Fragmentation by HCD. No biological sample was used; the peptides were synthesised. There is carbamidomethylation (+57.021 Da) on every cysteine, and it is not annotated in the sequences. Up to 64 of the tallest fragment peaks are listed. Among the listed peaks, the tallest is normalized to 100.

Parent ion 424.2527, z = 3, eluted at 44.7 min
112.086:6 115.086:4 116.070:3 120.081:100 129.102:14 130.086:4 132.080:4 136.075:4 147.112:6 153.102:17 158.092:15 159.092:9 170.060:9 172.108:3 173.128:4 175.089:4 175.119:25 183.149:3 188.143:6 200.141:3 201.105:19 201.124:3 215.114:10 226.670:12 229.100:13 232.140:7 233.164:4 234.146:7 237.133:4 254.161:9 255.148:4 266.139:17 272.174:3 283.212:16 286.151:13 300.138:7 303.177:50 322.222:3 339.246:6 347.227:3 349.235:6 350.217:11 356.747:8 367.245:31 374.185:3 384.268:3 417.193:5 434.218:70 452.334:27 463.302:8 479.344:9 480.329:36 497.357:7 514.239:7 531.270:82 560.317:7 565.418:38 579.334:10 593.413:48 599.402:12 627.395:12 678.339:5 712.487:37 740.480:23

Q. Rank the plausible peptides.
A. LPRILFPMAGR
Confidence in the match: firm

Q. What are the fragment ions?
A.
mz,ion
112.086,immonium R-NH3
120.081,immonium F
158.092,y1-NH3
175.119,y1
183.149,a2
201.105,internal PM-CO
215.114,y2-NH3
229.100,internal PM
232.140,y2
254.161,internal PR
266.139,y5 2+
286.151,y3-NH3
300.138,internal PMA
303.177,y3
339.246,a3
349.235,b3-H2O
350.217,b3-NH3
367.245,b3
417.193,y4-NH3
434.218,y4
452.334,a4
463.302,b4-NH3
480.329,b4
514.239,y5-NH3
531.270,y5
565.418,a5
579.334,y10 2+
593.413,b5
627.395,internal PRILF
678.339,y6
712.487,a6
740.480,b6

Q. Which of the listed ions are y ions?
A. y1, y2, y3, y4, y5, y6 and y10.

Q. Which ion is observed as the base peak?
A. m/z 120.081 is identified as immonium F, representing the immonium ion of phenylalanine.

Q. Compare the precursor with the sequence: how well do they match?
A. Theoretical m/z 424.2533; mass error -1.3 ppm.